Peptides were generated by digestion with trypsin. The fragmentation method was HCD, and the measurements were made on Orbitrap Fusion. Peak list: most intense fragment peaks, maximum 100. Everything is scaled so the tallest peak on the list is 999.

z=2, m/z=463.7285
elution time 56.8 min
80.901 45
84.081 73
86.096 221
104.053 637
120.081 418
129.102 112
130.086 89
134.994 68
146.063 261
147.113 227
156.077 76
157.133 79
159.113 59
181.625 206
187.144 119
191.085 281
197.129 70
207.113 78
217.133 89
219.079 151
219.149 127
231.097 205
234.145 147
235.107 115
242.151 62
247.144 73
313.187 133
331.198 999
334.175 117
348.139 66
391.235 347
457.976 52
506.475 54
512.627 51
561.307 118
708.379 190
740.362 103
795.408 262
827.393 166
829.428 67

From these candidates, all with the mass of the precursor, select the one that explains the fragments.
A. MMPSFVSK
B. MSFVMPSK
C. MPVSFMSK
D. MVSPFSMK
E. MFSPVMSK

MSFVMPSK, candidate B. The matched b and y ions number 3 for A, 7 for B, 3 for C, 2 for D and 4 for E.

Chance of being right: 0.99
Assigned peaks: 147.11 is y1, 234.15 is y2, 331.20 is y3, 561.31 is y5, 708.38 is y6, 795.41 is y7, 219.08 is b2, 129.10 is y1-H2O, 130.09 is y1-NH3, 313.19 is y3-H2O, 348.14 is b3-H2O, 191.09 is a2, 207.11 is int SF-CO, 219.15 is int FV-CO, 235.11 is int SF, 247.14 is int FV, 334.18 is int SFV, 84.08 is imm K-NH3, 104.05 is imm M, 120.08 is imm F